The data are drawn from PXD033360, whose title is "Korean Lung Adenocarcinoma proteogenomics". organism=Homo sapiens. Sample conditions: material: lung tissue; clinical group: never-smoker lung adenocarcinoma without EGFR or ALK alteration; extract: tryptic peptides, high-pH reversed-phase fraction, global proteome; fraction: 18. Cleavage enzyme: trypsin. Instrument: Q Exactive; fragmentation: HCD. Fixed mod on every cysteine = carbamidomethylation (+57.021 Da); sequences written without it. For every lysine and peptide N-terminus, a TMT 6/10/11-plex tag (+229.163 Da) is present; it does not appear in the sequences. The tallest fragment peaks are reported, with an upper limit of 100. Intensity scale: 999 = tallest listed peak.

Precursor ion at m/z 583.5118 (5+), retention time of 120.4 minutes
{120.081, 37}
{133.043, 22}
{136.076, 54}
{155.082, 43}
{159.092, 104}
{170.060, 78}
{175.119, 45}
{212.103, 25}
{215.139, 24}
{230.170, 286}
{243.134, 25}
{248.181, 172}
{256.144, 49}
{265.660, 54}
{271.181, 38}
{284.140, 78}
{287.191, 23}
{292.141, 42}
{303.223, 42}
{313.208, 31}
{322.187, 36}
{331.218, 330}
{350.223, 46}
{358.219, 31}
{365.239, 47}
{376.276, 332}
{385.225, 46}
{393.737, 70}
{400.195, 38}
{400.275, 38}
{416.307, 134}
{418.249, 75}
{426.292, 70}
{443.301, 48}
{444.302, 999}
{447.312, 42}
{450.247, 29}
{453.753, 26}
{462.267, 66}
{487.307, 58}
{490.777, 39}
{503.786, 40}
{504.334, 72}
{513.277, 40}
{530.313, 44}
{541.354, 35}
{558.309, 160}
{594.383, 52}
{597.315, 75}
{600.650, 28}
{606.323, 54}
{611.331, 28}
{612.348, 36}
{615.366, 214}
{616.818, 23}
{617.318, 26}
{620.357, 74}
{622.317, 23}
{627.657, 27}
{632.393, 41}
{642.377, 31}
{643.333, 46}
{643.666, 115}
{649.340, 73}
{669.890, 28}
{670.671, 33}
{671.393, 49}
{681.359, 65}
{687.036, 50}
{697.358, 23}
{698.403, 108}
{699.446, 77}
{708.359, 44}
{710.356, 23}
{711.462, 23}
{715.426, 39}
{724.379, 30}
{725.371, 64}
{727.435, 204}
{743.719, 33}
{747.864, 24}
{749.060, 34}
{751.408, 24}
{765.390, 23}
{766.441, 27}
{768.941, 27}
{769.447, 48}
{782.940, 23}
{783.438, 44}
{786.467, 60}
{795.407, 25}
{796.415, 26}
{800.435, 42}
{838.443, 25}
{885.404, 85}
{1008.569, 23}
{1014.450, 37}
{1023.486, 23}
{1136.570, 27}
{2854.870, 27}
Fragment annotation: {"376.276": "y1", "504.334": "y2", "632.393": "y3", "331.218": "b1", "444.302": "b2", "541.354": "b3", "727.435": "b4", "620.357": "b8^2+", "669.890": "b9^2+", "782.940": "b11^2+", "487.307": "y2-NH3", "615.366": "y3-NH3", "715.426": "y4-CH4SO", "786.467": "y5-CH4SO", "426.292": "b2-H2O", "303.223": "a1", "416.307": "a2", "215.139": "int(LE-CO)", "243.134": "int(LE)", "256.144": "int(PW-CO)", "284.140": "int(PW)", "400.195": "int(ENR)", "513.277": "int(LENR)", "796.415": "int(PWLENR)", "159.092": "Imm-W", "230.170": "cleaved tag", "783.438": "b11^2+ M+1"}
ID: TIPWLENRVPENTM(+15.99)HAM(+15.99)QQK
Probability correct: 90%
Lower-ranked matches: none
Mass error: +6.3 ppm; Explained intensity: 51%; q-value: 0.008; Source protein: Alpha-actinin-1 (ACTN1, P12814); Position in protein: 293-312; Taxon: Homo sapiens; Observed mass: 2912.523 Da